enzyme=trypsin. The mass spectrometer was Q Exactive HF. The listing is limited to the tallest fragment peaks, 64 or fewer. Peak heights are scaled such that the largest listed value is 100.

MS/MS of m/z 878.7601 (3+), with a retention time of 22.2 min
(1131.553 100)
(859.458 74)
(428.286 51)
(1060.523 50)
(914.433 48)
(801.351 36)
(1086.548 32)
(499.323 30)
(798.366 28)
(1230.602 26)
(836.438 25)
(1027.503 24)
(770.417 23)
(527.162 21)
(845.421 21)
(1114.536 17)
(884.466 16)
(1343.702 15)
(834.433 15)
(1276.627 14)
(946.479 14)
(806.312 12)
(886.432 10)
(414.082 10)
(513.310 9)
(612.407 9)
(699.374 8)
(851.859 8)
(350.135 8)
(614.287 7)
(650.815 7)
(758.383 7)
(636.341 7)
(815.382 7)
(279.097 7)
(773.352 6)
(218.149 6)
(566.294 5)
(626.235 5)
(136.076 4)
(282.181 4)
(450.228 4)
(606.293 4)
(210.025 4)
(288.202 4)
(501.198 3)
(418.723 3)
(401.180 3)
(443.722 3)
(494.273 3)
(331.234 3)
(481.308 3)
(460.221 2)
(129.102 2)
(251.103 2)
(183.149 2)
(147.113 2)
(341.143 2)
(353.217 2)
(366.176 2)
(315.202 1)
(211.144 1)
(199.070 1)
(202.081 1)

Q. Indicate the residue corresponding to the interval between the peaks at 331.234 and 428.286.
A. The gap is 97.052, which matches proline (P), residue mass 97.053.

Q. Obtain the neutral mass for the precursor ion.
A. 2633.258 Da = 3 × (m/z − 1.00728).

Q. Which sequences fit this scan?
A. YDAAKDHIISNASC(+57.02)TTNC(+57.02)LAPLAK
Certainty: 0.99
Other contenders: none found

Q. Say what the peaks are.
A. y1-H2O at 129.102; Y immonium at 136.076; y1 at 147.113; y2 at 218.149; a2 at 251.103; b2 at 279.097; int. LAP at 282.181; y3 at 331.234; b3 at 350.135; int. APLA at 353.217; int. DHI at 366.176; b7++ at 401.180; y4 at 428.286; y9++ at 494.273; y5 at 499.323; b11-NH3++ at 606.293; y6 at 612.407; a7 at 773.352; b7 at 801.351; b8 at 914.433; y11-H2O at 1230.602

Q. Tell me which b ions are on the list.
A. b2, b3, b7 and b8.